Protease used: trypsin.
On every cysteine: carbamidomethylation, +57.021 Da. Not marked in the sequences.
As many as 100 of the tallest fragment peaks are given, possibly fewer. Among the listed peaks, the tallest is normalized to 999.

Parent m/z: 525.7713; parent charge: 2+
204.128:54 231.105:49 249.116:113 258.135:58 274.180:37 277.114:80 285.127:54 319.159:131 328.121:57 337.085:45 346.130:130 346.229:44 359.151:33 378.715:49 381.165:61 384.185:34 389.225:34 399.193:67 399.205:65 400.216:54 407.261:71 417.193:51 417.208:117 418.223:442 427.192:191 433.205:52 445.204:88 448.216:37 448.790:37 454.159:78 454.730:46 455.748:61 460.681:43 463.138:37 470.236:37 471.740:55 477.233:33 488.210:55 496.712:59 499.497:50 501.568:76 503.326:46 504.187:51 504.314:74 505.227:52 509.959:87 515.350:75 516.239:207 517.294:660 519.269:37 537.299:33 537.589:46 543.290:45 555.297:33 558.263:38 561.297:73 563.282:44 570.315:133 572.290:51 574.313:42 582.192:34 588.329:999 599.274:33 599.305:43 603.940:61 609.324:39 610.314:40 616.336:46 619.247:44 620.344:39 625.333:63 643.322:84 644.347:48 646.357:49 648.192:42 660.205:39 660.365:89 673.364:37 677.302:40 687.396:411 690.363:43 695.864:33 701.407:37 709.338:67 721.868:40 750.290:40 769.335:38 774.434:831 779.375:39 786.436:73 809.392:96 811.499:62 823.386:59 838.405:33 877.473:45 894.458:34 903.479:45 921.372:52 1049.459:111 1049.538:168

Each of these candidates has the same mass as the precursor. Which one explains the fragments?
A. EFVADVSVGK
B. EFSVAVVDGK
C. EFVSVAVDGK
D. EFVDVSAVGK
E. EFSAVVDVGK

B
The counts of b and y ions that match are 2 for A, 7 for B, 5 for C, 3 for D and 5 for E.

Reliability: 99%
Peak labels:
* 204.128 = y2
* 249.116 = a2
* 277.114 = b2
* 319.159 = y3
* 346.130 = b3-H2O
* 378.715 = y8-H2O++
* 400.216 = y4-H2O
* 418.223 = y4
* 445.204 = b4-H2O
* 516.239 = b5-H2O
* 517.294 = y5
* 570.315 = y6-H2O
* 588.329 = y6
* 687.396 = y7
* 774.434 = y8
* 903.479 = y9-H2O